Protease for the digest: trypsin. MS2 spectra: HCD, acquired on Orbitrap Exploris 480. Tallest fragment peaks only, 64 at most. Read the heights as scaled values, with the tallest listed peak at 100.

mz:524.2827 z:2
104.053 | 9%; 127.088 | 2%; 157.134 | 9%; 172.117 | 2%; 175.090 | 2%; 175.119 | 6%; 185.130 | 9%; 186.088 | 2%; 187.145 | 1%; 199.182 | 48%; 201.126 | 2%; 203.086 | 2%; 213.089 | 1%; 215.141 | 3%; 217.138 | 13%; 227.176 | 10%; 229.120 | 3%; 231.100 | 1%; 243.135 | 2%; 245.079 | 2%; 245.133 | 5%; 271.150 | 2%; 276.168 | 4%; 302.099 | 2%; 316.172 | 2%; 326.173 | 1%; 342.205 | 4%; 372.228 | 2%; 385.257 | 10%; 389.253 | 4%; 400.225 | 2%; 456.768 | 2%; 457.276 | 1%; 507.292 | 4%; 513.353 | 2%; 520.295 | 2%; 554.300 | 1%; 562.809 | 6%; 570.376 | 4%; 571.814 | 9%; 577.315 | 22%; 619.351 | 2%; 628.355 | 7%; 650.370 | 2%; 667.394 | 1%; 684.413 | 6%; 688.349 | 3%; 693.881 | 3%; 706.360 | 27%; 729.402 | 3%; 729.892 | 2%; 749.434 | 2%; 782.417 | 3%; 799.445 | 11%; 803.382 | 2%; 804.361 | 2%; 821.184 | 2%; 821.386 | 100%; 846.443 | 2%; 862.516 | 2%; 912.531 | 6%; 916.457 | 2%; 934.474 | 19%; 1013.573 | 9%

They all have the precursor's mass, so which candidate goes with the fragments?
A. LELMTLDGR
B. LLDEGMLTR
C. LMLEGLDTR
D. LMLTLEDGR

Choose B, LLDEGMLTR. b and y ions matched: 3 for A, 10 for B, 4 for C and 3 for D.

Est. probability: 99%
Annotated peaks:
mz,ion
104.05,Imm-M
175.12,y1
187.15,int LT-CO
199.18,a2
201.13,int LD-CO
215.14,int LT
217.14,int ML-CO
227.18,b2
229.12,int LD
245.08,int DE
245.13,int ML
276.17,y2
302.10,int DEG
342.21,b3
372.23,y3-NH3
389.25,y3
520.30,y4
577.32,y5
688.35,y6-H2O
706.36,y6
803.38,y7-H2O
804.36,y7-NH3
821.39,y7
916.46,y8-H2O
934.47,y8
Further peaks fit a co-eluting peptide: LAMIETLDNGKPIR, charge 3, m/z 524.30; its peaks: b2 185.13, b3 316.17, y3 385.26, y4 513.35, y5 570.38, y7 799.45, y8 912.53, y9 1013.57